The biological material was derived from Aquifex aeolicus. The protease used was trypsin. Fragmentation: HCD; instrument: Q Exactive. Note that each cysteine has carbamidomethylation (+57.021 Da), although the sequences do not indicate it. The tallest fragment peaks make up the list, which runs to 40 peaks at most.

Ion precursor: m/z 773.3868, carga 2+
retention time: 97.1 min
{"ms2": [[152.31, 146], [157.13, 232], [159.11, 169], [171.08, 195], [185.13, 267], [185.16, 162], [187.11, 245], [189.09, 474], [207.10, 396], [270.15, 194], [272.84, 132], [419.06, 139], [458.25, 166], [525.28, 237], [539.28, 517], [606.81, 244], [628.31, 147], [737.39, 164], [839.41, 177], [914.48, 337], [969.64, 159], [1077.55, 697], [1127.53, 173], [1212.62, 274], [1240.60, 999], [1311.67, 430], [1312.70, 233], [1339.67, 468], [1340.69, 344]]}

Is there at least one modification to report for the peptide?
None.

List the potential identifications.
{"LASFRPQNYYVST": "very strong, 99%"}

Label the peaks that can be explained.
b10 = 1240.60 | b9 = 1077.55 | b9(2+) = 539.28 | y2-H2O = 189.09 | b11 = 1339.67 | y2 = 207.10 | b8 = 914.48 | b2 = 185.13 | internal VS = 187.11 | a2 = 157.13 | y9 = 1127.53 | internal VS-CO = 159.11

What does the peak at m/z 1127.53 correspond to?
Peak m/z 1127.53 -> y9: the last 9 residues (RPQNYYVST), charge 1+.

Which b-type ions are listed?
b2, b8, b9, b10 and b11.

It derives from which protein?
Uncharacterized protein (aq_199, O66578), residues 11 to 23.

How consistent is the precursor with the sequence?
Against the calculated m/z of 773.3884, the error is -2.1 ppm.